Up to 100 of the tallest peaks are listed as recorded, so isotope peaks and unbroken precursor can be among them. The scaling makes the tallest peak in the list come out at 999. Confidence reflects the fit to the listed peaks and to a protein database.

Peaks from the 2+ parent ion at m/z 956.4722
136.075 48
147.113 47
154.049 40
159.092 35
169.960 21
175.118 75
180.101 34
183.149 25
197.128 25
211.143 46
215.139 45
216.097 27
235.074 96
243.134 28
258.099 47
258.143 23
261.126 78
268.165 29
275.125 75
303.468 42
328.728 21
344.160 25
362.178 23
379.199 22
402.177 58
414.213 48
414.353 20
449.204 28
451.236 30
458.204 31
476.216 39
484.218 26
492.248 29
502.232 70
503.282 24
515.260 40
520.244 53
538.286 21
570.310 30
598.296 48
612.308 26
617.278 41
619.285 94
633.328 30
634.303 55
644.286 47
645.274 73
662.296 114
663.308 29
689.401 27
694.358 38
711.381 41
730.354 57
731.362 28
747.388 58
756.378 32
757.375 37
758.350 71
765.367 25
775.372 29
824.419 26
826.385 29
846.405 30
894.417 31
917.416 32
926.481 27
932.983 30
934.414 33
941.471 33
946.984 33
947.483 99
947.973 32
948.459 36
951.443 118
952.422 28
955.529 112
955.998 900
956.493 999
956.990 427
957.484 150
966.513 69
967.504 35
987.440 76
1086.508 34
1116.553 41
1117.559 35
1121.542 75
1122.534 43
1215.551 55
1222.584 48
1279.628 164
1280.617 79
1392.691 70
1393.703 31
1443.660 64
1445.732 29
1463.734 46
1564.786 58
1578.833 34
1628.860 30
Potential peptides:
1) SM(+15.99)ITALGTGIGEDFNLEK (confident)
Mods: oxidation on M2
Molecular formula: C82H134N20O30S
Theoretical neutral mass: 1910.9295 Da
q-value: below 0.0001
From protein: DNA gyrase subunit B (gyrB, A0ABN3ZGD7)
Residues whose order the peaks leave open: S1-M2, G9-I10, D13-F14, N15-E17
Fragment annotation:
mz,ion
147.113,y1
216.097,internal GTG
235.074,b2
258.143,y2-H2O
449.204,b4
492.248,a5
502.232,b5-H2O
503.282,y4
520.244,b5
633.328,b6
765.367,y6
894.417,y7
934.414,y8-NH3
947.483,precursor-H2O++
947.973,precursor-NH3++
951.443,y8
1121.542,y10
1222.584,y11
1279.628,y12
1392.691,y13
1393.703,y13 isotope
1445.732,y14-H2O
1463.734,y14
1564.786,y15

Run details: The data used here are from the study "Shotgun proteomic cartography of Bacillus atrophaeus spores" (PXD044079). Taxonomy: Bacillus atrophaeus ATCC 9372. Sample details: strain: ATCC 9372; material: spores; extract: SDS-PAGE single band, trypsin digest. The digestion used trypsin. The mass spectrometer was Q Exactive HF.